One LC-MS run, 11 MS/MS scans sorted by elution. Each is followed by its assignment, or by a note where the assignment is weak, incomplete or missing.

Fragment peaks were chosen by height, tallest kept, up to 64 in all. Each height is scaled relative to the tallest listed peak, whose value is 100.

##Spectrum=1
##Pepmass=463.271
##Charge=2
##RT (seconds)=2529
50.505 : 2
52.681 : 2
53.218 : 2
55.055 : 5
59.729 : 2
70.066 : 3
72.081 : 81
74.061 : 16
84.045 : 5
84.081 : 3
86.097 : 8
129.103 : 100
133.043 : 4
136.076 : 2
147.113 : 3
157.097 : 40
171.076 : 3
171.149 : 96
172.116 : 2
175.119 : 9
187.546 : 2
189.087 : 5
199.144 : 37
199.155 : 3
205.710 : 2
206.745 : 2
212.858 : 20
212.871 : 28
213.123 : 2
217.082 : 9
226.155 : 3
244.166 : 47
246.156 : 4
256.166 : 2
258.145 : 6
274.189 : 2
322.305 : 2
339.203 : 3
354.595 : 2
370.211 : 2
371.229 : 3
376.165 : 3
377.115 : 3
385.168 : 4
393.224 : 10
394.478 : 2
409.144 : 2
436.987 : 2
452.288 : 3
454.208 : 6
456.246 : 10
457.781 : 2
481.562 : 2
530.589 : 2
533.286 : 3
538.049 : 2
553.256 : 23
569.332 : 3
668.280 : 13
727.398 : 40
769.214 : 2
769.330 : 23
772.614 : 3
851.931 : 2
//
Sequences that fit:
1) VVPEEKPK - fair
Ions assigned: 147.113 is y1, 244.166 is y2, 727.398 is y6, 199.144 is b2, 129.103 is y1-H2O, 226.155 is y2-H2O, 171.149 is a2, 70.066 is P immonium, 72.081 is V immonium, 84.045 is E-H2O immonium, 84.081 is K-NH3 immonium
Probable second peptide in the scan: GVTDC[Carbamidomethyl]FAR/2 at m/z 463.21, with 157.097 is b2, 175.119 is y1, 246.156 is y2, 258.145 is b3, 393.224 is y3, 553.256 is y4, 668.280 is y5, 769.330 is y6

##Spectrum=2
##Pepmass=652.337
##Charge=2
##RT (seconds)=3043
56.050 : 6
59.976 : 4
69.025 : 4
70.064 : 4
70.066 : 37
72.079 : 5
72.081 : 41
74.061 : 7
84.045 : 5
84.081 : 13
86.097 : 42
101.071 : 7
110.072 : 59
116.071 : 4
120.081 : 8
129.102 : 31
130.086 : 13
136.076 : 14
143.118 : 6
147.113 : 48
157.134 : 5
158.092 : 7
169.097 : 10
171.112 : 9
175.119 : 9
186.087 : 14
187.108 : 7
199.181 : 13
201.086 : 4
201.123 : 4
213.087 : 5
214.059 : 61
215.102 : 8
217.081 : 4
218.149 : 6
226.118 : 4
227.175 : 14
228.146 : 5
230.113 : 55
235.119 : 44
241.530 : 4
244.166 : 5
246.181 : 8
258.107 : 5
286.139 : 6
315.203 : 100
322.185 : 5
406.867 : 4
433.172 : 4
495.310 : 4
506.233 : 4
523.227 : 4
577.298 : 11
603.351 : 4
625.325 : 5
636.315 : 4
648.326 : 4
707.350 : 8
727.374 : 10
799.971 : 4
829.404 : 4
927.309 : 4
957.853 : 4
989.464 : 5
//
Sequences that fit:
1) ARSPISDFDPAK - good
Ions assigned: 147.113 is y1, 218.149 is y2, 315.203 is y3, 577.298 is y5, 228.146 is b2, 727.374 is b7, 989.464 is b9, 129.102 is y1-H2O, 130.086 is y1-NH3, 201.123 is y2-NH3, 70.066 is P immonium, 84.081 is K-NH3 immonium, 86.097 is L/I immonium, 120.081 is F immonium

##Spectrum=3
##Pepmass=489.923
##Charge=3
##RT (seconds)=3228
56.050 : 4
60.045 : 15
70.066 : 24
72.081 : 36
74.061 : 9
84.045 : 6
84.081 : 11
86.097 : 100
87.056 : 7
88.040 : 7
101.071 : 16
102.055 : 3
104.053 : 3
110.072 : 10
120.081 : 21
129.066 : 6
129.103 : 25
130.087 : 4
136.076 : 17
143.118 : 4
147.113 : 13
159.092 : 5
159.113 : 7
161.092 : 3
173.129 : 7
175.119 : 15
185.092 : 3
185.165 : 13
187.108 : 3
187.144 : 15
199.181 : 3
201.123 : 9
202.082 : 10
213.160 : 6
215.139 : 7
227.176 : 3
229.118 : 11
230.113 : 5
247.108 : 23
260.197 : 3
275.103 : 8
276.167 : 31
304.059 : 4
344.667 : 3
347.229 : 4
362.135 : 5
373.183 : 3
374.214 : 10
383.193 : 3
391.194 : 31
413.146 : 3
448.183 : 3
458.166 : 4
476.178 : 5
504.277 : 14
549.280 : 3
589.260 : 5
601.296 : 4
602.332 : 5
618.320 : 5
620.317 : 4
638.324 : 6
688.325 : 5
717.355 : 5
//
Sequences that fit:
1) THLQSALDLDAQR - good
Ions assigned: 175.119 is y1, 374.214 is y3, 602.332 is y5, 717.355 is y6, 638.324 is b6, 549.280 is b5-H2O, 620.317 is b6-H2O, 74.061 is a1, 60.045 is S immonium, 84.045 is Q-NH3 immonium, 86.097 is L/I immonium, 88.040 is D immonium, 101.071 is Q immonium, 110.072 is H immonium

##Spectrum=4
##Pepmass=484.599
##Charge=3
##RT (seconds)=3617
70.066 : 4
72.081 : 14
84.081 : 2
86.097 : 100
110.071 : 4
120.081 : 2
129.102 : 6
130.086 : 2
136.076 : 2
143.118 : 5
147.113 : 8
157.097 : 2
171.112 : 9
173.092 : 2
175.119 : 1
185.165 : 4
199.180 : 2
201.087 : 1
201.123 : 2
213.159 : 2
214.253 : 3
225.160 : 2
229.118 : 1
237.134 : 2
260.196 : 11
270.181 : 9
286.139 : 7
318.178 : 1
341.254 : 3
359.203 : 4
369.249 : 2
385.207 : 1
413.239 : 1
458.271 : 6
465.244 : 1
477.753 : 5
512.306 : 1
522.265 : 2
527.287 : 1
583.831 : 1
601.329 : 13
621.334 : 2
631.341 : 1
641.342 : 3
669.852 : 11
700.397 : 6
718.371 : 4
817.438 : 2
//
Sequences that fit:
1) LGDLVHVSAANDIK - firm
Ions assigned: 147.113 is y1, 260.196 is y2, 631.341 is y6, 718.371 is y7, 817.438 is y8, 477.753 is y9(2+), 527.287 is y10(2+), 583.831 is y11(2+), 641.342 is y12(2+), 669.852 is y13(2+), 171.112 is b2, 286.139 is b3, 318.178 is b6(2+), 129.102 is y1-H2O, 130.086 is y1-NH3, 143.118 is a2, 185.165 is internal-LV-CO, 201.123 is internal-DL-CO, 213.159 is internal-LV, 229.118 is internal-DL, 237.134 is internal-VH, 385.207 is internal-GDLV, 465.244 is internal-DLVH, 72.081 is V immonium, 84.081 is K-NH3 immonium, 86.097 is L/I immonium, 110.071 is H immonium

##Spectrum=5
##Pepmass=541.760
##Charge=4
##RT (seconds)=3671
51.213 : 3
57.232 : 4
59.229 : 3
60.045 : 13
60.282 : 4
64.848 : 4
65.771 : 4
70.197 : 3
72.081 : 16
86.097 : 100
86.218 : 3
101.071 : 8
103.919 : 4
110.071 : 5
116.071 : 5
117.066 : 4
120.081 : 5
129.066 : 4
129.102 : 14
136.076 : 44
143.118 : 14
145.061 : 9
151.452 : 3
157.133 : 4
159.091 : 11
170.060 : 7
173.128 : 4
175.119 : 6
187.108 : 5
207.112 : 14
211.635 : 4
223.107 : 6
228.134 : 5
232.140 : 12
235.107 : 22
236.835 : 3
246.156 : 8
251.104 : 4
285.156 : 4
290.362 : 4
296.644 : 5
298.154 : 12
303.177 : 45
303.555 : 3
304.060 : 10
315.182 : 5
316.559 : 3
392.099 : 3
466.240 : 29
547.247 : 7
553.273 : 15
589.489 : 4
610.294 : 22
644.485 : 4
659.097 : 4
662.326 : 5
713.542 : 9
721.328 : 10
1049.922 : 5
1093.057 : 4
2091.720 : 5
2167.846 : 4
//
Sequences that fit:
1) WKGAEDFQHPSTGLGSYAGR - good
Ions assigned: 175.119 is y1, 232.140 is y2, 303.177 is y3, 466.240 is y4, 553.273 is y5, 610.294 is y6, 315.182 is b2, 721.328 is b13(2+), 296.644 is y6-H2O(2+), 298.154 is b2-NH3, 117.066 is internal-GS-CO, 129.066 is internal-GA, 145.061 is internal-GS, 207.112 is internal-YA-CO, 223.107 is internal-SY-CO, 228.134 is internal-GLG, 235.107 is internal-YA, 251.104 is internal-SY, 60.045 is S immonium, 86.097 is L/I immonium, 101.071 is Q immonium, 110.071 is H immonium, 120.081 is F immonium, 136.076 is Y immonium, 159.091 is W immonium

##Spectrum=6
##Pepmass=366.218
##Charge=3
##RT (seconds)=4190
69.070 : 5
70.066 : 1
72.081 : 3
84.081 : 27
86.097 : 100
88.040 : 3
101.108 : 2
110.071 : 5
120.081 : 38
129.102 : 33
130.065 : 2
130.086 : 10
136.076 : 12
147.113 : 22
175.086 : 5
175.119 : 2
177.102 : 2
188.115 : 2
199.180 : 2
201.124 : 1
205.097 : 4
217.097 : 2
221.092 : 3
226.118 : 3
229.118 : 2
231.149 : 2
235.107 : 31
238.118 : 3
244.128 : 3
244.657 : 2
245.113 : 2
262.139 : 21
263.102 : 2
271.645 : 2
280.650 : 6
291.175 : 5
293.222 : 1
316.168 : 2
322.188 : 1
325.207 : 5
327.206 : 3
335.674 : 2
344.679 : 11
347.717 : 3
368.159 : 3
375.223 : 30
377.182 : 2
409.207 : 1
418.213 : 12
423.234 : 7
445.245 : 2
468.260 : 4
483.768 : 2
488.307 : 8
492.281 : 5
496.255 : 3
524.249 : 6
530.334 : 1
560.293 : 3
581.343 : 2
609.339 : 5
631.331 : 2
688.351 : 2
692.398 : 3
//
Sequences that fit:
1) IKYGFLLDK - firm
Ions assigned: 147.113 is y1, 262.139 is y2, 375.223 is y3, 188.115 is y3(2+), 488.307 is y4, 244.657 is y4(2+), 692.398 is y6, 492.281 is y8(2+), 609.339 is b5, 129.102 is y1-H2O, 130.086 is y1-NH3, 244.128 is y2-H2O, 245.113 is y2-NH3, 483.768 is y8-NH3(2+), 445.245 is b4-NH3, 581.343 is a5, 177.102 is internal-GF-CO, 201.124 is internal-LD-CO, 205.097 is internal-GF, 221.092 is internal-YG, 229.118 is internal-LD, 368.159 is internal-YGF, 496.255 is internal-KYGF, 84.081 is K-NH3 immonium, 86.097 is L/I immonium, 88.040 is D immonium, 101.108 is K immonium, 120.081 is F immonium, 136.076 is Y immonium
Probable second peptide in the scan: DFFGAHTFR/3 at m/z 366.51, with 175.119 is y1, 263.102 is b2, 322.188 is y2, 423.234 is y3, 560.293 is y4, 631.331 is y5, 688.351 is y6

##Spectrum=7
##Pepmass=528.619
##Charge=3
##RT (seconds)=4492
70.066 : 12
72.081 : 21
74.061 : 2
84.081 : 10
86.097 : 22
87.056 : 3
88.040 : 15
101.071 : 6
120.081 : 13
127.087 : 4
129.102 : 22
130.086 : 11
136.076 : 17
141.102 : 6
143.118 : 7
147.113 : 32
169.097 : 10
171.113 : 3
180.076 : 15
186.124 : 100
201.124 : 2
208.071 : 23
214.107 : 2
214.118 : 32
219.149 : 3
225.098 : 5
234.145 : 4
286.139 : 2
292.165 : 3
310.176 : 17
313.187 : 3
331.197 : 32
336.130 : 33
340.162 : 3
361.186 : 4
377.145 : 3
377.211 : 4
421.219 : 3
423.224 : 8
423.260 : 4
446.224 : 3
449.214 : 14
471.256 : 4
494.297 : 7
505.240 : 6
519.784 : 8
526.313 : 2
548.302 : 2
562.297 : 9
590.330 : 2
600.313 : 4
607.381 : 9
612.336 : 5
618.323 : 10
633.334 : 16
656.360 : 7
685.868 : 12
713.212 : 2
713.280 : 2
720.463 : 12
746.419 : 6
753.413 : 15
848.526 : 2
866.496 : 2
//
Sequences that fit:
1) NVFGDGKLPPIDPSK - firm
Ions assigned: 147.113 is y1, 74.061 is y1(2+), 234.145 is y2, 331.197 is y3, 446.224 is y4, 656.360 is y6, 753.413 is y7, 377.211 is y7(2+), 866.496 is y8, 526.313 is y10(2+), 612.336 is y12(2+), 685.868 is y13(2+), 214.118 is b2, 361.186 is b3, 129.102 is y1-H2O, 130.086 is y1-NH3, 313.187 is y3-H2O, 618.323 is b12-H2O(2+), 87.056 is a1, 186.124 is a2, 377.145 is internal-FGDG, 423.224 is internal-PPID, 70.066 is P immonium, 72.081 is V immonium, 84.081 is K-NH3 immonium, 86.097 is L/I immonium, 88.040 is D immonium, 120.081 is F immonium

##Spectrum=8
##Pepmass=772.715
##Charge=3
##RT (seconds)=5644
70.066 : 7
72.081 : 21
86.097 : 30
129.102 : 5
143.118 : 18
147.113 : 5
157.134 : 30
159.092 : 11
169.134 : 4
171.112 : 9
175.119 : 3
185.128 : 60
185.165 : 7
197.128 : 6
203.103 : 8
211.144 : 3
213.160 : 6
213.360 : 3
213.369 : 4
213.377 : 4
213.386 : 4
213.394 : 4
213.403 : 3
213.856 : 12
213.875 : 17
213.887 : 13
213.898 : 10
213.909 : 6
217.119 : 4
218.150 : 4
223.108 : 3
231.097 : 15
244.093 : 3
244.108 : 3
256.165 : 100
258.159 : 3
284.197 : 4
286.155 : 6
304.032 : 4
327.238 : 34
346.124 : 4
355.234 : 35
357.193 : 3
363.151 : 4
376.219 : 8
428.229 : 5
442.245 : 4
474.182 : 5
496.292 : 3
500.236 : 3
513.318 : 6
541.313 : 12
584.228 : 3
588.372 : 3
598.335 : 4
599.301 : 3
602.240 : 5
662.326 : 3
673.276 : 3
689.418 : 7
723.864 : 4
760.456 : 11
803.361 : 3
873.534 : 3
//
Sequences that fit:
1) ALAVWGLDADSVGAISC[Carbamidomethyl]HGTSTK - good
Ions assigned: 147.113 is y1, 803.361 is y16(2+), 185.128 is b2, 256.165 is b3, 355.234 is b4, 541.313 is b5, 598.335 is b6, 129.102 is y1-H2O, 157.134 is a2, 327.238 is a4, 513.318 is a5, 143.118 is internal-AV-CO, 171.112 is internal-AV, 244.108 is internal-WG, 258.159 is internal-VW-CO, 284.197 is internal-LAV, 286.155 is internal-VW, 357.193 is internal-AVW, 72.081 is V immonium, 86.097 is L/I immonium

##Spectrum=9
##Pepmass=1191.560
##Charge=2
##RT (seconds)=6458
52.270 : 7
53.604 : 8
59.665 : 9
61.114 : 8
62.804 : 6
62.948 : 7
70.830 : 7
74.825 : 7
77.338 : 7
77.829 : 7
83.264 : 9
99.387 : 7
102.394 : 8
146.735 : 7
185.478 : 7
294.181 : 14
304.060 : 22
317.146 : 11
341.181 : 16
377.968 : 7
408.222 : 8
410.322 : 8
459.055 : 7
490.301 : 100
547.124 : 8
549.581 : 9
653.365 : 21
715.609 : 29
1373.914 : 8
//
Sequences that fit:
1) GVTTNSNSGIEDYEVYYPVFK - tentative
Ions assigned: 294.181 is y2, 490.301 is y4, 653.365 is y5, 341.181 is b4-H2O, 317.146 is internal-TTN

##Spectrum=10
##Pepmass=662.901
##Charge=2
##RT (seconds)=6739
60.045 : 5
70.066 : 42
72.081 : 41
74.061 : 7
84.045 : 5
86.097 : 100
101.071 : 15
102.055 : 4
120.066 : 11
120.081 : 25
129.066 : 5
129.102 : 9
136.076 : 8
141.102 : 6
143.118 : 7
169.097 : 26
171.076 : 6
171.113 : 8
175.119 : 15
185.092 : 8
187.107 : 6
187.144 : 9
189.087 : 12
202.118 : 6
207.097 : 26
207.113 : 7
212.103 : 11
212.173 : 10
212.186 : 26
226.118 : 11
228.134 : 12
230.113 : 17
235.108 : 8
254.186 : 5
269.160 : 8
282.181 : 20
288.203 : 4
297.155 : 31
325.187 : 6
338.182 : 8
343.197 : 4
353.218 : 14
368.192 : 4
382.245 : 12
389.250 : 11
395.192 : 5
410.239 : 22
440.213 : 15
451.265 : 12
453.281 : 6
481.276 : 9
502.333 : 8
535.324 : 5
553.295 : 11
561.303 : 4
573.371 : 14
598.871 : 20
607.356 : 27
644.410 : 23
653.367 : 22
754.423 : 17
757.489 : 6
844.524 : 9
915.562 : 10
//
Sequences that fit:
1) GAPAIASLAALTLR - firm
Ions assigned: 175.119 is y1, 288.203 is y2, 389.250 is y3, 502.333 is y4, 573.371 is y5, 644.410 is y6, 757.489 is y7, 844.524 is y8, 915.562 is y9, 598.871 is y12(2+), 129.066 is b2, 226.118 is b3, 297.155 is b4, 410.239 is b5, 481.276 is b6, 101.071 is a2, 269.160 is a4, 382.245 is a5, 453.281 is a6, 141.102 is internal-AP-CO, 169.097 is internal-AP, 282.181 is internal-PAI, 353.218 is internal-APAI, 60.045 is S immonium, 70.066 is P immonium, 74.061 is T immonium, 86.097 is L/I immonium
Probable second peptide in the scan: QTLNLFGVIYR/2 at m/z 662.37, with 230.113 is b2, 338.182 is y2, 343.197 is b3, 451.265 is y3, 607.356 is y5, 754.423 is y6

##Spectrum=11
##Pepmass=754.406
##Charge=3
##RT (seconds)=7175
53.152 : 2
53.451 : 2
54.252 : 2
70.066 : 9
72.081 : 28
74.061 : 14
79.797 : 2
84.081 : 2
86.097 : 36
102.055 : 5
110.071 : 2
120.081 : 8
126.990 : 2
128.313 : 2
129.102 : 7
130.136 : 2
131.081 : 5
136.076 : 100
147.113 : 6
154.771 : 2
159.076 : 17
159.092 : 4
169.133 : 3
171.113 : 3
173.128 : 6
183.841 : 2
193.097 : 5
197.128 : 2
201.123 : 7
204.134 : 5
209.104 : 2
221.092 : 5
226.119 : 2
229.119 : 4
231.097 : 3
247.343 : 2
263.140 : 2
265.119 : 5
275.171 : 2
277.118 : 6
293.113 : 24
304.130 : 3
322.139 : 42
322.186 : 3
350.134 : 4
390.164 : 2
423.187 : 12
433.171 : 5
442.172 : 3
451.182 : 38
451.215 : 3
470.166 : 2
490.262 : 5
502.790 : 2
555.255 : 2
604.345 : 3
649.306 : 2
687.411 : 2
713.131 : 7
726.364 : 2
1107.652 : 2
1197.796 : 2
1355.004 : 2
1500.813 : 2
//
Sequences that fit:
1) TGYEPVTVEEVVKVLQTNAGK - good
Ions assigned: 147.113 is y1, 74.061 is y1(2+), 204.134 is y2, 275.171 is y3, 490.262 is y5, 159.076 is b2, 322.139 is b3, 451.182 is b4, 129.102 is y1-H2O, 304.130 is b3-H2O, 433.171 is b4-H2O, 131.081 is a2, 423.187 is a4, 169.133 is internal-PV-CO, 173.128 is internal-VT-CO, 193.097 is internal-GY-CO, 197.128 is internal-PV, 201.123 is internal-VT, 221.092 is internal-GY, 229.119 is internal-VE, 265.119 is internal-YE-CO, 293.113 is internal-YE, 350.134 is internal-GYE, 390.164 is internal-YEP, 70.066 is P immonium, 72.081 is V immonium, 84.081 is K-NH3 immonium, 86.097 is L/I immonium, 102.055 is E immonium, 136.076 is Y immonium

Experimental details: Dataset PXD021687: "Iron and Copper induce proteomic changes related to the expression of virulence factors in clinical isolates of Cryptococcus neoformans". The sample originates from Cryptococcus neoformans VNI. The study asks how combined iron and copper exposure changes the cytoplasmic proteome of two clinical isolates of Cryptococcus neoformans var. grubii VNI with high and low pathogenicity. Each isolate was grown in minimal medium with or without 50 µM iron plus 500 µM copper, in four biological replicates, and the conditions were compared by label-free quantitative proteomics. Recorded for this sample: strain: clinical isolate 2807 (VNI); material: cytoplasmic protein extract of yeast cells; medium: minimal medium. Enzyme used for proteolysis: trypsin. Instrument: Q Exactive HF.